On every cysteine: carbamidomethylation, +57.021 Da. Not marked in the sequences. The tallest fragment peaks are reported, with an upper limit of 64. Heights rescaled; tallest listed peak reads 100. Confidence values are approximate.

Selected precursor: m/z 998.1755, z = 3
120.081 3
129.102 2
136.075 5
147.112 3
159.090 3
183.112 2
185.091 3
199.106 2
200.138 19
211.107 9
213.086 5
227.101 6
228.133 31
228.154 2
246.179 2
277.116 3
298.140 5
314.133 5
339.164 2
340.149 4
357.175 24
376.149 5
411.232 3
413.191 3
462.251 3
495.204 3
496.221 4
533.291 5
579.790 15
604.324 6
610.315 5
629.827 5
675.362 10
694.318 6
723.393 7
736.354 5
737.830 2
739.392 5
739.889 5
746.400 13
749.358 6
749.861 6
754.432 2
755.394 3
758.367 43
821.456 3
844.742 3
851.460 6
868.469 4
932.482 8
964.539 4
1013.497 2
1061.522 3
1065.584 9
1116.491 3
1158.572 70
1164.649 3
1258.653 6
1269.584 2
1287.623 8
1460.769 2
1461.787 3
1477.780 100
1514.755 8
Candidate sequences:
  WVESWARNQTEKSPEVTLQLYNSVK 85%
PTMs: none; Elemental formula: C134H206N36O42; Monoisotopic mass: 2991.5090 Da; Precursor error: -1.5 ppm; Precursor neutral mass: 2991.505 Da
Ion assignments: y1-H2O (129.102); imm. Y (136.075); y1 (147.112); imm. W (159.090); y2 (246.179); int. SPE (314.133); y9++ (533.291); y5 (610.315); b11++ (694.318); y6 (723.393); y13++ (739.392); y13++ isotope (739.889); b12-H2O++ (749.358); b12-H2O++ isotope (749.861); b12++ (758.367); y7 (851.460); y8 (964.539); y9 (1065.584); y10 (1164.649); y13 (1477.780)

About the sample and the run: Organism: Homo sapiens. Peptides were fragmented with HCD.